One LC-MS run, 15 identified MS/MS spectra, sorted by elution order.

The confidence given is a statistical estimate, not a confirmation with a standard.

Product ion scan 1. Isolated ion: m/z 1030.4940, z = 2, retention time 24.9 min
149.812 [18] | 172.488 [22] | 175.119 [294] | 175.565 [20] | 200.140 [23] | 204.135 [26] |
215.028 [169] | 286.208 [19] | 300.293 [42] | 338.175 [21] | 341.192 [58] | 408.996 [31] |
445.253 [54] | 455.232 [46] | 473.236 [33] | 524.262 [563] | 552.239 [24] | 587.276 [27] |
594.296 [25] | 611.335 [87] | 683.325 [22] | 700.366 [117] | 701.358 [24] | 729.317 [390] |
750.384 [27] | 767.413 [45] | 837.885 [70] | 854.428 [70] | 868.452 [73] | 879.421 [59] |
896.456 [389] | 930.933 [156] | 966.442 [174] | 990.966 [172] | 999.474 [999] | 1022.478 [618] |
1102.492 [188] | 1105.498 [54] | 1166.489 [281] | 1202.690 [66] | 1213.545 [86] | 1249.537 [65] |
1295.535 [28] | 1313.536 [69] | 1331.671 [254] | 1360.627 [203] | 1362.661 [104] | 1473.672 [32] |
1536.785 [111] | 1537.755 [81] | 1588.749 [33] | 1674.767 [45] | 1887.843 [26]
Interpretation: AKGESNIFEESQERNHGK, very high, 98%
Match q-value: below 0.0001; Source protein: Methylcytosine dioxygenase TET2 (Tet2, Q4JK59); Location: 116-133; Order taken from the database: A1-K2, G3-E4, Q12-E13, G17-K18
Fragment assignments: 204.135 (y2 +GK), 341.192 (y3 +H), 455.232 (y4 +N), 611.335 (y5 +R), 868.452 (y7 +QE), 1213.545 (y10 +EES), 1360.627 (y11 +F), 1674.767 (y14 +SNI), 837.885 (y14++), 930.933 (y16++ +GE), 200.140 (b2 +AK), 473.236 (b5 +GES), 587.276 (b6 +N), 700.366 (b7 +I), 1105.498 (b10 +FEE), 683.325 (b7-NH3), 1588.749 (b14-NH3)

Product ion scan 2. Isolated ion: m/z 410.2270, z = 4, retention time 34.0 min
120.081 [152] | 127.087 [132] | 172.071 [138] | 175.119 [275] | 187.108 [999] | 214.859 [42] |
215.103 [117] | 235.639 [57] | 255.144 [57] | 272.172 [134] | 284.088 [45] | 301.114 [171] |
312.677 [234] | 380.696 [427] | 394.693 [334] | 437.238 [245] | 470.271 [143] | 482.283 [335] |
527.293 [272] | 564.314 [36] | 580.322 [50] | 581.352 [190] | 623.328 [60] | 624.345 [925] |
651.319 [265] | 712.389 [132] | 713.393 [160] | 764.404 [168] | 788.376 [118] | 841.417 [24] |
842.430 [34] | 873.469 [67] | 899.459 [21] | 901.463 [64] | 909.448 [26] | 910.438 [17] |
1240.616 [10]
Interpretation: LGDRPPGAHLPGPTPR, high, 90%
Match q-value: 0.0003; Source protein: Treslin (Ticrr, Q8BQ33); Location: 84-99; Order taken from the database: L1-A8, P13-T14
Fragment assignments: 175.119 (y1 +R), 272.172 (y2 +P), 470.271 (y4 +PT), 235.639 (y4++), 527.293 (y5 +G), 624.345 (y6 +P), 312.677 (y6++), 764.404 (b8), 901.463 (b9 +H), 255.144 (y2-NH3), 873.469 (a9)

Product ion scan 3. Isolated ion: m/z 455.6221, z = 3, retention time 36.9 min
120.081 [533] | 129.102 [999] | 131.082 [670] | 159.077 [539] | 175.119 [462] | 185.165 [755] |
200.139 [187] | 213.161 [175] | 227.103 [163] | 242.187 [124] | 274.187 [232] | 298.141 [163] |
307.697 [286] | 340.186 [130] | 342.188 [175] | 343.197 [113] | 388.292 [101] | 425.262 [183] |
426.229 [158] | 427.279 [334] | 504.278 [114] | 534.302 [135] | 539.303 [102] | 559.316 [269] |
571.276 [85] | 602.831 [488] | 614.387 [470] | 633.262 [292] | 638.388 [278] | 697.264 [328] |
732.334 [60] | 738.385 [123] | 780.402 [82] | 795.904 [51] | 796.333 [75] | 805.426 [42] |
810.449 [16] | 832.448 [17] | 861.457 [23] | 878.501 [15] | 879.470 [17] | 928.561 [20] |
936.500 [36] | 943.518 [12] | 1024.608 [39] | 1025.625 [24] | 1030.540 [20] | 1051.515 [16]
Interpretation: LVKPAEIPELKK, high, 90%
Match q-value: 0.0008; Source protein: Solute carrier family 4 (anion exchanger), member 1, adaptor protein (Slc4a1ap, E9PX68); Location: 523-534; Order taken from the database: L1-V2, P4-E6, P8-E9, L10-K12
Fragment assignments: 388.292 (y3 +LKK), 614.387 (y5 +PE), 307.697 (y5++), 1024.608 (y9), 213.161 (b2 +LV), 638.388 (b6), 129.102 (y1-H2O), 185.165 (a2), 298.141 (int. PAE), 340.186 (int. EIP)

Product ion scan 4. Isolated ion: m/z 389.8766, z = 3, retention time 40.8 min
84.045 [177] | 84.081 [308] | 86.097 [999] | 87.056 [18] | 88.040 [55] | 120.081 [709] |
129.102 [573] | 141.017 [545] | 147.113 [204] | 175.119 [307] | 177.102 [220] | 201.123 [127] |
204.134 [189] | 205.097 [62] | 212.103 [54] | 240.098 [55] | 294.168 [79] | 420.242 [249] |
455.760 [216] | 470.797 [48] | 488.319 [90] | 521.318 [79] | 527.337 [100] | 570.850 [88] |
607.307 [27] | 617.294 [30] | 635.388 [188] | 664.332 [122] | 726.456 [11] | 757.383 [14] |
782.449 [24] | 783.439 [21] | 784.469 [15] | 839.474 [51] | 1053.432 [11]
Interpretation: EGAAGFFKGVGK, very high, 99%
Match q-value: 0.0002; Source protein: Intermembrane lipid transfer protein VPS13A (Vps13a, Q5H8C4); Location: 2981-2992; Order taken from the database: E1-A3, K8-V10
Fragment assignments: 147.113 (y1 +K), 204.134 (y2 +G), 488.319 (y5 +KGV), 635.388 (y6 +F), 782.449 (y7 +F), 839.474 (y8 +G), 420.242 (y8++), 455.760 (y9++ +A), 129.102 (y1-H2O), 240.098 (b3-H2O), 84.045 (imm(E-H2O)), 84.081 (imm(K-NH3)), 120.081 (imm(F))

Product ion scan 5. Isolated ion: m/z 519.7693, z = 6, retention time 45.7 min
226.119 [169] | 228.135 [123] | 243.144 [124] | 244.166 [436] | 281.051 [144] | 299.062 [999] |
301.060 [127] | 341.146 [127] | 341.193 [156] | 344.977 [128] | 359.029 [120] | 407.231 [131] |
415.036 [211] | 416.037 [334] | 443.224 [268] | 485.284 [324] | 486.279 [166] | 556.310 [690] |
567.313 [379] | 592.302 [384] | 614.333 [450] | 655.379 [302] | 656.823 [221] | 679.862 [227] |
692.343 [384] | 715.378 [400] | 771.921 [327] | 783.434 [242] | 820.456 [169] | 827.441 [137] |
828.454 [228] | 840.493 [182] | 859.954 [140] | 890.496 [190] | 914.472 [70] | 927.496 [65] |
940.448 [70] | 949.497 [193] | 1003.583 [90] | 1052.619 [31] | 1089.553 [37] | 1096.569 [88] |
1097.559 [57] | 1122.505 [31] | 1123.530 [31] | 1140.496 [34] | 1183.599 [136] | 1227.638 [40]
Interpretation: KENALVQMADGSQAQLAMSHLNGHKLHGK, high, 90%
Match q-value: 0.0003; Source protein: Polypyrimidine tract-binding protein 1 (Ptbp1, P17225); Location: 398-426; Order taken from the database: K1-A4, A9-Q15, S19-H20, N22-L26, H27-K29
Fragment assignments: 341.193 (y3 +HGK), 890.496 (y8), 1003.583 (y9 +L), 614.333 (y11++ +SH), 679.862 (y12++ +M), 715.378 (y13++ +A), 771.921 (y14++ +L), 443.224 (b4), 556.310 (b5 +L), 655.379 (b6 +V), 783.434 (b7 +Q), 914.472 (b8 +M), 827.441 (y15-NH3++)
Likely co-fragmented peptide: ATAESFEDGLKYPK, charge 3, m/z 519.26; its peaks: 244.166 (y2), 407.231 (y3), 820.456 (y7), 949.497 (y8), 1096.569 (y9), 1183.599 (y10)

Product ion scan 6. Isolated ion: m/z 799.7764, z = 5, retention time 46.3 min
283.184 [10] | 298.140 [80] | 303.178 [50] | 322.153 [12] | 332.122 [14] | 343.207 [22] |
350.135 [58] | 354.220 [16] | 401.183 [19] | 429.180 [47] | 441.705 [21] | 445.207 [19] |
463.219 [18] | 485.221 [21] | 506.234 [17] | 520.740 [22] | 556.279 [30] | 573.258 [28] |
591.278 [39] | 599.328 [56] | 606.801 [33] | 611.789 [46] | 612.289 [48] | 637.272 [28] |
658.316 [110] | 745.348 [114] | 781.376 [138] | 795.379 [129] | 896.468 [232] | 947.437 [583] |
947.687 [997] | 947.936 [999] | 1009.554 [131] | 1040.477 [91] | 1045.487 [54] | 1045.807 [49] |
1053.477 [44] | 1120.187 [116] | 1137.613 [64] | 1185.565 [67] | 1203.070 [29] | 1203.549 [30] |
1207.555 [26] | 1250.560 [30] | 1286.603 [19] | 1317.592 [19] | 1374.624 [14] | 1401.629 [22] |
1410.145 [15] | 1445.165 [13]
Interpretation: AHPAEMPKEDSTTFANREDSVVAETQLASHSPEEQR, high, 90%
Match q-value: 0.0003; Source protein: LIM domain only 7 (Lmo7, A0AAQ4VMW3); Location: 783-818; Order taken from the database: A1-E5, P7-D10, S11-L27, P32-E34, Q35-R36
Fragment assignments: 303.178 (y2 +QR), 658.316 (y5 +PEE), 745.348 (y6 +S), 441.705 (y7++ +H), 485.221 (y8++ +S), 1040.477 (y9 +A), 520.740 (y9++), 1445.165 (y26++), 1120.187 (y30+++), 506.234 (b5), 637.272 (b6 +M)

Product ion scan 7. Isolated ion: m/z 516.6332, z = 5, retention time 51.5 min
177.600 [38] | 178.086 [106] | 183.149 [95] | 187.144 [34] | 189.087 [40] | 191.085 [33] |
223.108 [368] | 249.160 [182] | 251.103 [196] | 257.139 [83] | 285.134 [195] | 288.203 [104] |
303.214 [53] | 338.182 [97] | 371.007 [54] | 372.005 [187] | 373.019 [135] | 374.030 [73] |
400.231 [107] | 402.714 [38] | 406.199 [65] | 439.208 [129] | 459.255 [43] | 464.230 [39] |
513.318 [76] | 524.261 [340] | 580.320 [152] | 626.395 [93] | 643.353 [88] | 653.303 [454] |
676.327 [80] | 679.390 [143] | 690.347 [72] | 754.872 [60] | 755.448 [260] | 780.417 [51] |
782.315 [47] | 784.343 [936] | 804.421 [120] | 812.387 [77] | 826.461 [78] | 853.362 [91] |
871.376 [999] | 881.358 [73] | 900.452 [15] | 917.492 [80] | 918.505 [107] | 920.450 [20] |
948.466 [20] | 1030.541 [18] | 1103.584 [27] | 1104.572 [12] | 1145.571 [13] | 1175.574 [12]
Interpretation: HFPGEDGDTDEEFWIKEDEKR, high, 90%
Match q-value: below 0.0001; Source protein: Chromatin remodeling regulator CECR2 (Cecr2, E9Q2Z1); Location: 518-538; Order taken from the database: H1-F2, P3-G4, E5-T9, E12-F13, E17-E19, K20-R21
Fragment assignments: 303.214 (y2 +KR), 676.327 (y5 +EDE), 804.421 (y6 +K), 402.714 (y6++), 459.255 (y7++ +I), 1103.584 (y8 +W), 690.347 (y10++ +EF), 754.872 (y11++ +E), 812.387 (y12++ +D), 285.134 (b2 +HF), 439.208 (b4 +PG), 257.139 (a2)

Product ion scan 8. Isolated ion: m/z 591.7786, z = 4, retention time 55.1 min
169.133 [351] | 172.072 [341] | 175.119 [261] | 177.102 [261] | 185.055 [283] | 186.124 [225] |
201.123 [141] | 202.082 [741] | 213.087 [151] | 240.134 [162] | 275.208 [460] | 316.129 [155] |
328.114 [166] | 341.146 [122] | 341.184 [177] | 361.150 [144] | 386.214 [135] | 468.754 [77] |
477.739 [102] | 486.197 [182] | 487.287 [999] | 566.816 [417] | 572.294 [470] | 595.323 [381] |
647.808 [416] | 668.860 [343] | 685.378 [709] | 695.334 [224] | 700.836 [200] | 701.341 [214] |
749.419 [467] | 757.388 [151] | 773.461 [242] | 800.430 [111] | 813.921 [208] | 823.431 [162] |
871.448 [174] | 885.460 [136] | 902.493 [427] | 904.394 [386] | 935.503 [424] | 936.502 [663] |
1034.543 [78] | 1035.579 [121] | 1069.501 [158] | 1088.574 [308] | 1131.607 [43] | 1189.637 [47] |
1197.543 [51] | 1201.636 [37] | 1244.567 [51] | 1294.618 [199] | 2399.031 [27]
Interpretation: GNLSGKPDDWPQDMKEYVER, high, 90%
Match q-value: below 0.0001; Source protein: Leukocyte receptor cluster member 8 homolog (Leng8, Q8CBY3); Location: 281-300; Order taken from the database: G1-N2, L3-K6, P7-W10, P11-Q12, E16-E19
Fragment assignments: 175.119 (y1 +R), 695.334 (y5), 823.431 (y6 +K), 477.739 (y7++ +M), 1069.501 (y8 +D), 1294.618 (y10 +PQ), 647.808 (y10++), 904.394 (y14++), 172.072 (b2 +GN)
Likely co-fragmented peptide: RQTWLWEEDRILK, charge 3, m/z 591.65; its peaks: 386.214 (b3), 572.294 (b4), 685.378 (b5), 902.493 (y7), 1088.574 (y8), 1244.567 (b9)

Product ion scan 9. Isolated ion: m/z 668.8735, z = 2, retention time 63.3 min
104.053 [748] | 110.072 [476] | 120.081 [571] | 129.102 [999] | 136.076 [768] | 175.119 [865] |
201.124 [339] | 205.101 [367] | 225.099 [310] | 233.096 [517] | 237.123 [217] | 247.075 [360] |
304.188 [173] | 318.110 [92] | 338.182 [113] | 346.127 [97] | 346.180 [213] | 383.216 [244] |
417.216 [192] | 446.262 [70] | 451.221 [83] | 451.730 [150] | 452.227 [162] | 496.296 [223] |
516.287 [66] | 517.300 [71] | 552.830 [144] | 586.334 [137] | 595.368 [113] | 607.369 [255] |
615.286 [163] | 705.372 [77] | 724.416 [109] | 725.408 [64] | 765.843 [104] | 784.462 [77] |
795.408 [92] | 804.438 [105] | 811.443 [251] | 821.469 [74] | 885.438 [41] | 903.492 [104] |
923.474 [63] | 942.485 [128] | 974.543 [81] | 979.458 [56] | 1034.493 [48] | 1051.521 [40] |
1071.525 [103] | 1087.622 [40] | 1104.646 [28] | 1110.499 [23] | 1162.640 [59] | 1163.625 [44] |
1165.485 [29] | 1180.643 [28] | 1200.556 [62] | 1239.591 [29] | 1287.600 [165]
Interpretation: TMLAVVDYLRR, very high, 99%
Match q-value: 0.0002; Source protein: Serine-protein kinase ATM (Atm, Q62388); Location: 1914-1924; Order taken from the database: T1-M2, V6-D7, Y8-R10
Fragment assignments: 175.119 (y1 +R), 607.369 (y4 +YLR), 821.469 (y6 +VD), 1104.646 (y9 +LAV), 552.830 (y9++), 233.096 (b2 +TM), 346.180 (b3 +L), 417.216 (b4 +A), 516.287 (b5 +V), 1162.640 (b10), 705.372 (y5-NH3), 804.438 (y6-NH3), 974.543 (y8-NH3), 1087.622 (y9-NH3), 205.101 (a2), 104.053 (imm(M)), 136.076 (imm(Y))
Likely co-fragmented peptide: MDANSTVSEEMSEVIHAR, charge 3, m/z 669.30; its peaks: 247.075 (b2), 318.110 (b3), 383.216 (y3), 496.296 (y4), 595.368 (y5), 724.416 (y6), 811.443 (y7), 942.485 (y8), 1071.525 (y9), 1287.600 (y11)

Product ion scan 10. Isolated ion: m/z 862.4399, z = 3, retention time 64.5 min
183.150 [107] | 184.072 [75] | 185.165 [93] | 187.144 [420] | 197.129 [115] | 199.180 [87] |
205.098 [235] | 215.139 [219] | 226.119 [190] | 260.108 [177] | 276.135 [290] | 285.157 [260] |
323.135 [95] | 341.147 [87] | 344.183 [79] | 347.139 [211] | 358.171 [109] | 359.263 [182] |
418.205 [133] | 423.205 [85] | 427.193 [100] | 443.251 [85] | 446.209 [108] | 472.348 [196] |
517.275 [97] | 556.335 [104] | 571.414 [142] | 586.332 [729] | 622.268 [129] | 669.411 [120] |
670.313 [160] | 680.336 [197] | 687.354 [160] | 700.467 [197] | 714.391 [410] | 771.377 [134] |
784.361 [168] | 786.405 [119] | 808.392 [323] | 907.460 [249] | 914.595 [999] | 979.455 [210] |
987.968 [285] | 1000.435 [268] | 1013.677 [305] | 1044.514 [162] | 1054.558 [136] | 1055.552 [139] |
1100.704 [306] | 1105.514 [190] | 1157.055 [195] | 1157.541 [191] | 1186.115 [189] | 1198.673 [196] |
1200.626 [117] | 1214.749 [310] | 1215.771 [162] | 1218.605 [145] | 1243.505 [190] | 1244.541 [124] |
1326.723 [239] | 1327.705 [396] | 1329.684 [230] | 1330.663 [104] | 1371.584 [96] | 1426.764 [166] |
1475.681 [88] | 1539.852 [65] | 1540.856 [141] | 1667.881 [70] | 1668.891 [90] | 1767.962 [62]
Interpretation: NDKPSQNSENEQNSVTLEVLLVK, very high, 99%
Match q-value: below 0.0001; Source protein: Polycomb protein Suz12 (Suz12, Q80U70); Location: 170-192; Order taken from the database: N1-K3, P4-Q6, S8-E9, N10-E11, T16-L17, L21-K23
Fragment assignments: 359.263 (y3 +LVK), 472.348 (y4 +L), 571.414 (y5 +V), 700.467 (y6 +E), 914.595 (y8 +TL), 1013.677 (y9 +V), 1100.704 (y10 +S), 1214.749 (y11 +N), 358.171 (b3 +NDK), 670.313 (b6 +PSQ), 784.361 (b7 +N), 1000.435 (b9 +SE), 1243.505 (b11 +NE), 622.268 (b11++), 1371.584 (b12 +Q), 341.147 (b3-NH3), 427.193 (b8-H2O++), 1105.514 (b20-NH3++), 344.183 (int. TLE), 443.251 (int. VTLE)

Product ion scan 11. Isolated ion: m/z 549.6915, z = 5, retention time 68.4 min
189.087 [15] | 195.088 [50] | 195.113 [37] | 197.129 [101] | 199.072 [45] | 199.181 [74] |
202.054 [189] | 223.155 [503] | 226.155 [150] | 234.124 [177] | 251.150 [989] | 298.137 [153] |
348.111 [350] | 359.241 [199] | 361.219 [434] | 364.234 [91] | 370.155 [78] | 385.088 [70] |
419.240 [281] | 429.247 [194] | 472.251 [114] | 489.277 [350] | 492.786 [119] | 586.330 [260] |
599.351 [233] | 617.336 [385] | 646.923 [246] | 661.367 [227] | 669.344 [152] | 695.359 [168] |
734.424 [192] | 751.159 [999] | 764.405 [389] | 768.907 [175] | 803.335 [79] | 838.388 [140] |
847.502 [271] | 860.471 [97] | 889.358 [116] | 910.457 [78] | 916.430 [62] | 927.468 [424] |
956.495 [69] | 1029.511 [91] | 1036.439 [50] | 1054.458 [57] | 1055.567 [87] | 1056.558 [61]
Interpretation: HLPAELTAEEKEDLLKYFGAQSVR, high, 90%
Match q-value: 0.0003; Source protein: RNA-binding region-containing protein 3 (Rnpc3, Q3UZ01); Location: 33-56; Order taken from the database: H1-L2, P3-A4, E5-L6, T7-A8, E9-L15, G19-A20, S22-R24
Fragment assignments: 361.219 (y3 +SVR), 489.277 (y4 +Q), 617.336 (y6 +GA), 764.405 (y7 +F), 927.468 (y8 +Y), 1055.567 (y9 +K), 956.495 (y16++), 695.359 (y18+++ +TA), 251.150 (b2 +HL), 419.240 (b4 +PA), 661.367 (b6 +EL), 472.251 (y4-NH3), 223.155 (a2), 298.137 (int. PAE)

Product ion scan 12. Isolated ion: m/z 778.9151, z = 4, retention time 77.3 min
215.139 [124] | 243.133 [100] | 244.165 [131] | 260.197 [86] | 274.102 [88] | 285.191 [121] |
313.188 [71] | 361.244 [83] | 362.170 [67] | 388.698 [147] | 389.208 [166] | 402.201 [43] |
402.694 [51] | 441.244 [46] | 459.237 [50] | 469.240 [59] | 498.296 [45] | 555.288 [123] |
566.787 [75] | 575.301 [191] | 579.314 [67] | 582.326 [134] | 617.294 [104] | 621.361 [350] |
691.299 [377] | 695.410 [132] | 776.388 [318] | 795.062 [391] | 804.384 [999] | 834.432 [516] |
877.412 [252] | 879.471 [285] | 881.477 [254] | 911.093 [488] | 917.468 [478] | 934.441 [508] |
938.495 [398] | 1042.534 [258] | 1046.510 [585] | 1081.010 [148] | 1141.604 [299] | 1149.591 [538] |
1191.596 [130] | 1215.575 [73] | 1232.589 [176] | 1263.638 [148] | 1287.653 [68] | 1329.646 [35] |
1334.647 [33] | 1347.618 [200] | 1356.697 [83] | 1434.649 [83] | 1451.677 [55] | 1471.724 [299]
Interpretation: AYLRDFIYVSQDPKDQLLLGPTYATPK, high, 90%
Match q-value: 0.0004; Source protein: Trifunctional enzyme subunit beta, mitochondrial (Hadhb, Q99JY0); Location: 336-362; Order taken from the database: A1-I7, S10-Q11, P13-L19, P21-T22, Y23-T25, P26-K27
Fragment assignments: 244.165 (y2 +PK), 579.314 (y5 +YAT), 389.208 (y7++ +PT), 834.432 (y8 +G), 879.471 (b7), 1042.534 (b8 +Y), 1141.604 (b9 +V), 1356.697 (b11 +SQ), 1471.724 (b12 +D), 362.170 (int. PTY), 469.240 (int. QDPK), 582.326 (int. PKDQL), 695.410 (int. PKDQLL)

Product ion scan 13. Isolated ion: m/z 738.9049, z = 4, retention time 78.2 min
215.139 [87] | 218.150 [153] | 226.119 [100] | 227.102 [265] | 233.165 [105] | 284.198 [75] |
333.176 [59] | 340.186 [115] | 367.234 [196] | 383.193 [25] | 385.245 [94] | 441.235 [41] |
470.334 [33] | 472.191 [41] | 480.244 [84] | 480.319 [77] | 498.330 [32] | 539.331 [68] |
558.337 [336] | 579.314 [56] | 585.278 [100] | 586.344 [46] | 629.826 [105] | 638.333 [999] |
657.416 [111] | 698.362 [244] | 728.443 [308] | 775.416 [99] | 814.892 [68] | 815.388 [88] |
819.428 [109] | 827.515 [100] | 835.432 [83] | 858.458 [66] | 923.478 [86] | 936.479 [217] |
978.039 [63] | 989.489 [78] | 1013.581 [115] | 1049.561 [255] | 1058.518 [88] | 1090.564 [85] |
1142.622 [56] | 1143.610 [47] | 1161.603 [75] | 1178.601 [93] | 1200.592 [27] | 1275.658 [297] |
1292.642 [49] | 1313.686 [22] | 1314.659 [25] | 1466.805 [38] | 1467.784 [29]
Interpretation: GLLTLPSPTPHLQMPNLEDAVAVPSKAR, high, 90%
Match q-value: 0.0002; Source protein: Chromatin assembly factor 1 subunit A (Chaf1a, Q9QWF0); Location: 743-770; Order taken from the database: G1-L3, P6-M14, P15-L17, D19-A20, P24-R28
Fragment assignments: 558.337 (y5), 657.416 (y6 +V), 728.443 (y7 +A), 827.515 (y8 +V), 1013.581 (y10 +DA), 1142.622 (y11 +E), 1466.805 (y14 +PNL), 284.198 (b3 +GLL), 385.245 (b4 +T), 498.330 (b5 +L), 367.234 (b4-H2O), 480.319 (b5-H2O), 470.334 (a5), 383.193 (int. PSPT), 480.244 (int. PSPTP)

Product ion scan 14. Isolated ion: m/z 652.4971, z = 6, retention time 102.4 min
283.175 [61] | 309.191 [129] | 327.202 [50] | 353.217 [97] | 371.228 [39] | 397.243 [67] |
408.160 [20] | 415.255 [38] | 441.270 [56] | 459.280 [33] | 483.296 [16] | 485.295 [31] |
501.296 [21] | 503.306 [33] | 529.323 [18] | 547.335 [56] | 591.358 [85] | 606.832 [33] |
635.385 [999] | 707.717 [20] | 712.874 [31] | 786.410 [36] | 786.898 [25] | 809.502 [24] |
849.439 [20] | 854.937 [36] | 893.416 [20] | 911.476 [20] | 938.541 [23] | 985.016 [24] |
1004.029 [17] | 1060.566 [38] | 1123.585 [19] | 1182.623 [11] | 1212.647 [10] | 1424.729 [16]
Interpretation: MEFLGDSIMQLVATEYLFIHFPDHHEGHLTLLR, high, 90%
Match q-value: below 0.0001; Order taken from the database: M1-F3, L4-I8, M9-V12, A13-L17, P22-D23, G27-R33
Fragment assignments: 809.502 (y7), 938.541 (y8 +E), 1212.647 (y10 +HH), 606.832 (y10++), 1424.729 (y12 +PD), 712.874 (y12++), 786.410 (y13++ +F), 854.937 (y14++ +H), 911.476 (y15++ +I), 985.016 (y16++ +F), 849.439 (y21+++), 408.160 (b3 +MEF), 893.416 (b8)

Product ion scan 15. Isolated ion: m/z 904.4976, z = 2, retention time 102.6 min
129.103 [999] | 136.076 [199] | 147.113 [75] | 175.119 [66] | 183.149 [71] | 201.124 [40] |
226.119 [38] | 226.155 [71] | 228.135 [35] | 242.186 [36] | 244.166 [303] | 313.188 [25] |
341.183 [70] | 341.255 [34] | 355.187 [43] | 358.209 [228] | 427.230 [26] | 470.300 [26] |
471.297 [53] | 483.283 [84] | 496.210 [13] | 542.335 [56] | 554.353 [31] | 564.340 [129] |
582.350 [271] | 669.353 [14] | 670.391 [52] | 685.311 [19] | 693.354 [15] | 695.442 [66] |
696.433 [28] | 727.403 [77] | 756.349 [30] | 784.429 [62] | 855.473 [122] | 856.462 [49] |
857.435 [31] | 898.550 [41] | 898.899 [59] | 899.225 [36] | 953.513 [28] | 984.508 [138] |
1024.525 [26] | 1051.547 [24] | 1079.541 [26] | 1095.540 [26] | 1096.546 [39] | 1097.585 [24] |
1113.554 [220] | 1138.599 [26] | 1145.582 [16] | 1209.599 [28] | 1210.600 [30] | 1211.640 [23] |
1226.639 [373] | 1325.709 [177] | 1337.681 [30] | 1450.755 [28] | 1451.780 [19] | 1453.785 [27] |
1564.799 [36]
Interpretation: MLLSMNFYILQPLPK, high, 90%
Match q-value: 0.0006; Source protein: Protein DEK (Dek, Q3UR53); Location: 1-15; Order taken from the database: M1-L3, S4-I9, Q11-L13
Fragment assignments: 147.113 (y1 +K), 244.166 (y2 +P), 582.350 (y5 +QPL), 695.442 (y6 +L), 1450.755 (y12), 358.209 (b3 +MLL), 1113.554 (b9), 1226.639 (b10 +L), 1564.799 (b13 +QPL), 129.103 (y1-H2O), 226.155 (y2-H2O), 427.230 (b4-H2O), 1095.540 (b9-H2O), 1209.599 (b10-NH3), 1337.681 (b11-NH3), 136.076 (imm(Y)), 1210.600 (b10-NH3 iso1)

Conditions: The sample was obtained from Mus musculus. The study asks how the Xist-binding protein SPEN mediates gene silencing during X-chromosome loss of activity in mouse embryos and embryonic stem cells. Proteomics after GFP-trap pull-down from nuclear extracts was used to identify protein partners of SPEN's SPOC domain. For digestion, trypsin was used. The instrument was Q Exactive HF-X, and the fragmentation method was HCD.